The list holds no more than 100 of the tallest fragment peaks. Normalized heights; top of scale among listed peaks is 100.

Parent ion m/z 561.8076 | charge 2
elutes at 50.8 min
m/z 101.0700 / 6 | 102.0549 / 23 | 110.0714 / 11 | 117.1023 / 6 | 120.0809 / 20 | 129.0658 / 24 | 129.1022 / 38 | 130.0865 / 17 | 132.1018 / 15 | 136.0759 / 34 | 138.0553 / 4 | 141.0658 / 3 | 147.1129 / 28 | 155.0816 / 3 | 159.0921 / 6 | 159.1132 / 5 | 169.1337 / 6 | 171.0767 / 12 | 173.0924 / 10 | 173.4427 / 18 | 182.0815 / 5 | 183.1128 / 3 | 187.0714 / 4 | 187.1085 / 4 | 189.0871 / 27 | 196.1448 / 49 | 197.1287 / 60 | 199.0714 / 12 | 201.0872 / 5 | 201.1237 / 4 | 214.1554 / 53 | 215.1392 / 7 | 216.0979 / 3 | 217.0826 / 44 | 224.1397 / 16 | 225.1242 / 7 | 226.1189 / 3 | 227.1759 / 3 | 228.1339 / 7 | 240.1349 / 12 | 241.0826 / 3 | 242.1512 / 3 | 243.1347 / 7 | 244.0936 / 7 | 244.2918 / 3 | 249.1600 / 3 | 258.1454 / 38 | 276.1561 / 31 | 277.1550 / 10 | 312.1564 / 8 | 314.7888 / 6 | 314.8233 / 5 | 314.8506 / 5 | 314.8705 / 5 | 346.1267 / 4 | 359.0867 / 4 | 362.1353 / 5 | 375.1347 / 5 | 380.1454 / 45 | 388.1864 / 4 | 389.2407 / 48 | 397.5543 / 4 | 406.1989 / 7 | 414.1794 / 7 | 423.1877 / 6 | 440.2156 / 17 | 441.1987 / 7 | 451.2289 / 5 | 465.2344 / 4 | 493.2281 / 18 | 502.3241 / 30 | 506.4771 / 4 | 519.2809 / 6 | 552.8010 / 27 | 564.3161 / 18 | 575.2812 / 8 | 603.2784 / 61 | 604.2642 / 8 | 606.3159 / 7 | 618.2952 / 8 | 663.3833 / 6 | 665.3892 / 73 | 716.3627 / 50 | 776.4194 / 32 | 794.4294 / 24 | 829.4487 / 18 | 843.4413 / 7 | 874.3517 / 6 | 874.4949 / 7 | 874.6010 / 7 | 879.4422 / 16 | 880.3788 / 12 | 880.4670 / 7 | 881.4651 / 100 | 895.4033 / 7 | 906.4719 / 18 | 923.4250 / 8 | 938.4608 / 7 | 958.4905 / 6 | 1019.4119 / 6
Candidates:
1. QISEYLLEK (firm)
Formula: C51H83N11O17 | Calculated mass: 1121.5968 Da | Error: +3.4 ppm | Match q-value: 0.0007 | Protein match: Myosin-IIIa (MYO3A, Q8NEV4) | Order not shown by the fragments: Q1-I2
Annotated peaks:
y_1	147.1129
y_2	276.1561
y_3	389.2407
y_4	502.3241
y_5	665.3892
y_6	794.4294
y_7	881.4651
b_2	242.1512
y_1-H2O	129.1022
y_1-NH3	130.0865
y_2-H2O	258.1454
y_6-H2O	776.4194
b_2-H2O	224.1397
b_2-NH3	225.1242
b_3-NH3	312.1564
b_4-H2O	440.2156
b_4-NH3	441.1987
b_5-H2O	603.2784
b_5-NH3	604.2642
b_6-H2O	716.3627
b_7-H2O	829.4487
b_8-H2O	958.4905
a_1	101.0700
a_2	214.1554
p-H2O^2	552.8010
internal-IS-H2O	183.1128
internal-SE-CO	189.0871
internal-SE-H2O	199.0714
internal-IS	201.1237
internal-LE-CO	215.1392
internal-SE	217.0826
internal-LL	227.1759
internal-LE	243.1347
internal-YL-CO	249.1600
internal-YL	277.1550
internal-SEY-H2O	362.1353
internal-SEY	380.1454
internal-EYL-H2O	388.1864
internal-EYL	406.1989
internal-ISEY	493.2281
internal-EYLL	519.2809
Imm-E	102.0549
Imm-Y	136.0759

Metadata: The sample is from Homo sapiens. No enzymatic digestion preceded the measurement of these peptides. For these measurements the instrument was Orbitrap Fusion.